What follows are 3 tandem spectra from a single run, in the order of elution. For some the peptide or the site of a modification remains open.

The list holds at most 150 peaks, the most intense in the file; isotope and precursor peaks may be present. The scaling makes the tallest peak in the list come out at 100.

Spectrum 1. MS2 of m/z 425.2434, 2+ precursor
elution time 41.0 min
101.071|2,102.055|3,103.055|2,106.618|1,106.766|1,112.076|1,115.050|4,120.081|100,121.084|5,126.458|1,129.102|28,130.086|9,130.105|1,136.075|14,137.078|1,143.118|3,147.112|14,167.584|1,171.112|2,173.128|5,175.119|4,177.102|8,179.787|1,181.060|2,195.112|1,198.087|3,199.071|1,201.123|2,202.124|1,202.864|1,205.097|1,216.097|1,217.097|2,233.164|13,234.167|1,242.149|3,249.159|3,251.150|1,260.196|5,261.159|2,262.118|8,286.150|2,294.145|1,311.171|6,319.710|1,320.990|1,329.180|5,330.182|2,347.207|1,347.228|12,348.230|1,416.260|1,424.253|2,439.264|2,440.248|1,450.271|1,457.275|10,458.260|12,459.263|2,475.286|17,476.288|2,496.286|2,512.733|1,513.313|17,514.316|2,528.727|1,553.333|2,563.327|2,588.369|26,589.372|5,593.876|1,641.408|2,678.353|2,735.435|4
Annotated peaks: Imm-E (102.055); Imm-F (120.081); Imm-F isotope (121.084); y1-18 (129.102); y1-17 (130.086); y1-18 isotope (130.105); y1 (147.112); y2-17 (201.123); FL-28 internal (233.164); FL-28 internal isotope (234.167); FL internal (261.159); b2 (262.118); y3-18 (329.180); y3-18 isotope (330.182); a3 (347.207); y4-18 (457.275); y4-17 (458.260); y4-17 isotope (459.263); y4 (475.286); y4 isotope (476.288); y5 (588.369); y5 isotope (589.372); y6 (735.435)
Best candidate: NFLKEAK
Assignment confidence: uncertain
Competing matches: NFIQVTK - outside chance
The fragments do not clearly separate these candidates.
Measured neutral mass: 848.472 Da

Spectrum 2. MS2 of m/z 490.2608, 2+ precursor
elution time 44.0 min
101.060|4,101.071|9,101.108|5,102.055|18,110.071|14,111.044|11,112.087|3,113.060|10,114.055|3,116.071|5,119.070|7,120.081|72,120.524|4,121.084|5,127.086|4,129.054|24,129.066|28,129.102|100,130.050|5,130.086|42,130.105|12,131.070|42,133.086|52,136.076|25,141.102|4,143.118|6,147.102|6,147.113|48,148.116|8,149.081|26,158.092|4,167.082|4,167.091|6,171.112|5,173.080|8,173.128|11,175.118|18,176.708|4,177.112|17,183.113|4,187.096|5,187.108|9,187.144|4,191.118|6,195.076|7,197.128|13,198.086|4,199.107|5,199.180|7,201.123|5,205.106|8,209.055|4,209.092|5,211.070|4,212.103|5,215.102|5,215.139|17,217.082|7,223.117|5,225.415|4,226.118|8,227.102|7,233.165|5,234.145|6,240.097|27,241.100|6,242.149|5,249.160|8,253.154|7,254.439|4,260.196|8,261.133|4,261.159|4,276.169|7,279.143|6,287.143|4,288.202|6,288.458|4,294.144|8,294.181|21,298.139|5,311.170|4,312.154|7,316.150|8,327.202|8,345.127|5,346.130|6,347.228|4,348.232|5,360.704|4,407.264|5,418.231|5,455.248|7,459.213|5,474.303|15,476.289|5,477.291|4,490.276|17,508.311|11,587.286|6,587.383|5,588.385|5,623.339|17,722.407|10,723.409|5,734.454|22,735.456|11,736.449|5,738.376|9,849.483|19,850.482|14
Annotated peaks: Imm-Q (101.071); Imm-K (101.108); a1 (102.055); Imm-F (120.081); Imm-F isotope (121.084); y1-18 (129.102); y1-17 (130.086); y1-18 isotope (130.105); y1 (147.113); y1 isotope (148.116); b2-18 (240.097); b2-18 isotope (241.100); y2-18 (276.169); y2 (294.181); VDT-18 internal (298.139); VDT internal (316.150); y3 (407.264); y4 (508.311); y5 (623.339); y6 (722.407); y6 isotope (723.409)
Best candidate: EQVDTLFK
Assignment confidence: probable
Competing matches: none in contention
Measured neutral mass: 978.507 Da

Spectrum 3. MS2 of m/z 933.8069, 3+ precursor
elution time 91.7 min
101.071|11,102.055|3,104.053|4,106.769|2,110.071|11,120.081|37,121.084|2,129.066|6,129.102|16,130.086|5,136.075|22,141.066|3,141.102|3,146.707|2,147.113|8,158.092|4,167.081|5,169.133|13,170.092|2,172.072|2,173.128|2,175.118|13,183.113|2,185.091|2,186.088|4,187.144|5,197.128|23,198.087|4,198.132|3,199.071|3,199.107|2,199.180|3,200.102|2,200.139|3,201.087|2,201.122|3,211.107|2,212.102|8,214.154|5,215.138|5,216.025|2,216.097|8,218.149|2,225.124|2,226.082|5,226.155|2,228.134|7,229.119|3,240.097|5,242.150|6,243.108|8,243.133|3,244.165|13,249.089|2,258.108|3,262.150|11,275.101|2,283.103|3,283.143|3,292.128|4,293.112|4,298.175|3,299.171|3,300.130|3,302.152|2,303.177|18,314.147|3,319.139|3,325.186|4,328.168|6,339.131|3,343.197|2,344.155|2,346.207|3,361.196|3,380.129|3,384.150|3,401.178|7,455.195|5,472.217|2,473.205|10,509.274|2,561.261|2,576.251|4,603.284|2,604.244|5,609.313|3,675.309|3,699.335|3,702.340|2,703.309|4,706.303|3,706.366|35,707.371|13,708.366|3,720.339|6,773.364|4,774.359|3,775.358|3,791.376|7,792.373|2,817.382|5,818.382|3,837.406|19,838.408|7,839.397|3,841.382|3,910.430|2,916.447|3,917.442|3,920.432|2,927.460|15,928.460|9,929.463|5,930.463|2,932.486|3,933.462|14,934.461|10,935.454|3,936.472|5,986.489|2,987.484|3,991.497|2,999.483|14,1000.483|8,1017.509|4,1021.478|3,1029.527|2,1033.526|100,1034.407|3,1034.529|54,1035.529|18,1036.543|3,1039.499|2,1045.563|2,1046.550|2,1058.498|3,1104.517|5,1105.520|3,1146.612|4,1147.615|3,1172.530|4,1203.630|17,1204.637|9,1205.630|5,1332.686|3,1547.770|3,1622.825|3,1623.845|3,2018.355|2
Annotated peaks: a1 (101.071); Imm-M (104.053); Imm-F (120.081); Imm-F isotope (121.084); y1-17 (158.092); PV-28 internal (169.133); y1 (175.118); QG internal (186.088); LT-28 internal (187.144); PV internal (197.128); TN-18 internal (198.087); PV internal isotope (198.132); PT internal (199.107); a2 (214.154); LT internal (215.138); TN internal (216.097); b2-17 (225.124); b2 (242.150); NQ internal (243.108); TM[Oxidation] internal (249.089); QGL internal (299.171); NQG internal (300.130); MVA internal (302.152); b3-18 (325.186); PVM internal (328.168); b3 (343.197); TNQ internal (344.155); y2 (361.196); TM[Oxidation]M internal (380.129); TNQG internal (401.178); b4-18 (472.217); b4-17 (473.205); b5-17 (604.244); y4 (609.313); b6-17 (703.309); y5 (706.366); y5 isotope (707.371); b6 (720.339); b7-18 (773.364); b7 (791.376); b7 isotope (792.373); y6 (837.406); y6 isotope (838.408); b8-18 (920.432); y7 (936.472); b9-18 (1021.478); y8 (1033.526); y8 isotope (1034.529); y8 2nd isotope (1035.529); b9 (1039.499); y9 (1146.612); y9 isotope (1147.615); y10 (1203.630); y10 isotope (1204.637); y10 2nd isotope (1205.630)
Best candidate: QLTM[Oxidation]MVAFTTITNQGLPVMPTFWR
Assignment confidence: probable
Competing matches: none in contention
Measured neutral mass: 2798.399 Da

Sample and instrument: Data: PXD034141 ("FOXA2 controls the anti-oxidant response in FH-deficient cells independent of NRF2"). Source organism: Mus musculus. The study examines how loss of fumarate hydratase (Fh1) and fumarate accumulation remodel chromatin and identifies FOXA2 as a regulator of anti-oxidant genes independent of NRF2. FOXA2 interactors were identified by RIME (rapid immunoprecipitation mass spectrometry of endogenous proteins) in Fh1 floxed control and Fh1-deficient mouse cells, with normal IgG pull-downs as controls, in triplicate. Recorded for this sample: strain: Fh1fl/fl cell line; material: cells; genotype: wild type (Fh1 floxed); time: 48 hours culture; extract: RIME immunoprecipitation, on-bead tryptic digest. The digestion used trypsin. Instrument: Q Exactive HF, HCD.